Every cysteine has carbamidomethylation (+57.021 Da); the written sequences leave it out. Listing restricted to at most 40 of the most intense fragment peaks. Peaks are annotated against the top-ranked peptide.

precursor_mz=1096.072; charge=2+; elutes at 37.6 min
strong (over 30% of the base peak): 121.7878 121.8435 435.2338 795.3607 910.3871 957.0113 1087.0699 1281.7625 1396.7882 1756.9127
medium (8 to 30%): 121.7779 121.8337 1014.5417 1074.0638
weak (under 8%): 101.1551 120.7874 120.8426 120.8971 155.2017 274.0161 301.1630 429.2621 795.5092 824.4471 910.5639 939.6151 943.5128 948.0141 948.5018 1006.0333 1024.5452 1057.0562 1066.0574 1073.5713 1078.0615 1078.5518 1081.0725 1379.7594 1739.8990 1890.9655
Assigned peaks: [(301.1630, "b3"), (435.2338, "y3"), (795.3607, "y7"), (910.3871, "y8"), (939.6151, "b9"), (948.0141, "b18-H2O^2"), (948.5018, "b18-NH3^2"), (957.0113, "b18^2"), (1087.0699, "precursor-H2O^2"), (1281.7625, "b12"), (1379.7594, "b13-NH3"), (1396.7882, "b13"), (1739.8990, "b17-NH3"), (1756.9127, "b17")]
Possible identities:
  SGRKAVIVKNIDDGTSDRPY - probable
Formula: C93H155N29O32
Explained intensity: 62%
Bonds covered: 6 of 19
Protein match: Large ribosomal subunit protein eL27 (RPL27, P61353)
Location: 19-38
Organism: Homo sapiens
Precursor neutral mass: 2190.129 Da
Residues the ladder does not order: S1-R3, K4-K9, N10-D12, G14-D17, P19-Y20

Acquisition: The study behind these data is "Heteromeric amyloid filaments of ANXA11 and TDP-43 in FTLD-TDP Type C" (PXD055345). The sample comes from Homo sapiens. Sample conditions: material: prefrontal cortex, sarkosyl-insoluble filament extract; clinical group: FTLD-TDP type C; extract: sarkosyl-insoluble, chymotrypsin digest; fraction: 3. Digestion of the proteins employed chymotrypsin. Acquisition details: instrument Q Exactive Plus, fragmentation HCD.